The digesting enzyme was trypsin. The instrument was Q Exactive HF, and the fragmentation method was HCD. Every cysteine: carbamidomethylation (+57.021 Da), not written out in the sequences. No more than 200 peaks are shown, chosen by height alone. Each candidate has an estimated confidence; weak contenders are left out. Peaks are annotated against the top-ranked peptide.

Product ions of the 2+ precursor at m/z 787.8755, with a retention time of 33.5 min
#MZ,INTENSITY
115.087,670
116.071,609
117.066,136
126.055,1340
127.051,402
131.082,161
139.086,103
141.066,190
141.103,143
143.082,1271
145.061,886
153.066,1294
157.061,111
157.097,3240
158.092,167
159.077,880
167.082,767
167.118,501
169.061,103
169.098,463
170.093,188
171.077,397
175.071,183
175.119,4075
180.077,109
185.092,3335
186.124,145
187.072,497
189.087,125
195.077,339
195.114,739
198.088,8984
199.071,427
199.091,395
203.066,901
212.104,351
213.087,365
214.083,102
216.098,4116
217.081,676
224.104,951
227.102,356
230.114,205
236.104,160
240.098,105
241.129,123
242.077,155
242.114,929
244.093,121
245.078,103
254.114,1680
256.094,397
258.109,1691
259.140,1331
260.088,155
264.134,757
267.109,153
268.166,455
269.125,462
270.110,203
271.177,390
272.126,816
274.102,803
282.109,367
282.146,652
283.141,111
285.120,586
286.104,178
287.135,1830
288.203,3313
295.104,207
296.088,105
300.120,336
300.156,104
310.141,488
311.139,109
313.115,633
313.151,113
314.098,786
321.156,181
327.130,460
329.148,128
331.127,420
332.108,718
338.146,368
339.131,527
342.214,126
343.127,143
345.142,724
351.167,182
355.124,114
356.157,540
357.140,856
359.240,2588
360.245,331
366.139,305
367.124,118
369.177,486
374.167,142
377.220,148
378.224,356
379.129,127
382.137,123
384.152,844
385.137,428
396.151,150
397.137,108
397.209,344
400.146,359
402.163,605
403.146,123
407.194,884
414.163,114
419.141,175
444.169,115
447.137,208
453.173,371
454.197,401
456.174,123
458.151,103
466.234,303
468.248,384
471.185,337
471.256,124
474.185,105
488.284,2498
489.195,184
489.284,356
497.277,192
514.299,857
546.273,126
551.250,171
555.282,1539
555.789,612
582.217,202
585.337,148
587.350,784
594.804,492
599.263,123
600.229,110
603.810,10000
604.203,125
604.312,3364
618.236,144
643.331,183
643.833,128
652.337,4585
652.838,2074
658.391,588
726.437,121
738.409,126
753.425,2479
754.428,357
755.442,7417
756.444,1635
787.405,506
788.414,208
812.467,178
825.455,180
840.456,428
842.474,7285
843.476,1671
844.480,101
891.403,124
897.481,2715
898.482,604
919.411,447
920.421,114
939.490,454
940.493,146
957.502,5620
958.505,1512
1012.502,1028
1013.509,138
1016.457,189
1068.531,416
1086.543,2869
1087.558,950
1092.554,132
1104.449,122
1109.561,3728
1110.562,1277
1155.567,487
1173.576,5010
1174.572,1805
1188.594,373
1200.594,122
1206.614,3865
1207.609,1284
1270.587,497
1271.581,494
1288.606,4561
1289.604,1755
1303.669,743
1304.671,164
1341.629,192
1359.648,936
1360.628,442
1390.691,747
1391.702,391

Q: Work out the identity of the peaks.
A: y(1) (175.119), y(2) (288.203), y(3) (359.240), y(4) (488.284), y(5) (587.350), y(6) (658.391), y(7) (755.442), y(8) (842.474), y(9) (957.502), y(10) (1086.543), y(11) (1173.576), y(12) (1288.606), y(13) (1359.648), b(2) (145.061), b(3) (216.098), b(4) (287.135), b(5) (402.163), b(6) (489.195), b(7) (618.236), y(1)-NH3 (158.092), y(2)-NH3 (271.177), y(3)-NH3 (342.214), y(4)-NH3 (471.256), y(7)-NH3 (738.409), y(8)-NH3 (825.455), y(9)-H2O (939.490), y(10)-H2O (1068.531), y(11)-H2O (1155.567), y(12)-H2O (1270.587), y(13)-H2O (1341.629), b(2)-H2O (127.051), b(3)-H2O (198.088), b(4)-H2O (269.125), b(5)-H2O (384.152), b(6)-H2O (471.185), b(7)-H2O (600.229), a(2) (117.066), a(4) (259.140), a(5) (374.167), int. AA-CO (115.087), int. SA-CO (131.082), int. SA-H2O (141.066), int. PA-CO (141.103), int. AA (143.082), int. SP-CO (157.097), int. SA (159.077), int. SP-H2O (167.082), int. PA (169.098), int. DS-CO (175.071), int. SP (185.092), int. AD (187.072), int. SE-CO (189.087), int. SE-H2O (199.071), int. DS (203.066), int. SAA-H2O (212.104), int. SE (217.081), int. SAA (230.114), int. ED (245.078), int. ADS-H2O (256.094), int. AAD (258.109), int. PAV (268.166), int. ADS (274.102), int. DSP-H2O (282.109), int. AVE-H2O (282.146), int. DSP (300.120), int. AVE (300.156), int. DSE-H2O (314.098), int. DSE (332.108), int. SAAD (345.142), int. PAVE (397.209), int. ADSE (403.146), int. SEDS (419.141), int. DSED (447.137), int. PAVEA (468.248), b(3)-H2O isotope (199.091), y(3) isotope (360.245), y(4) isotope (489.284), y(7) isotope (756.444), y(8) isotope (843.476), y(8) 2nd isotope (844.480), y(9)-H2O isotope (940.493), y(9) isotope (958.505), y(11) isotope (1174.572), y(12)-H2O isotope (1271.581), y(12) isotope (1289.604)

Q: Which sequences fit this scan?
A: GSAADSEDSPAVEAIR, confident, 99%

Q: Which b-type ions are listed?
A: b2, b3, b4, b5, b6 and b7.

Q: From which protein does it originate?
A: Delta-aminolevulinic acid dehydratase (ALAD, A0ABI7XYL0), residues 91 to 106.

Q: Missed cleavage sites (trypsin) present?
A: Missed sites: 0.

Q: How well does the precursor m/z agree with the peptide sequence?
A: The calculated m/z comes out at 787.8683, for an error of +9.2 ppm.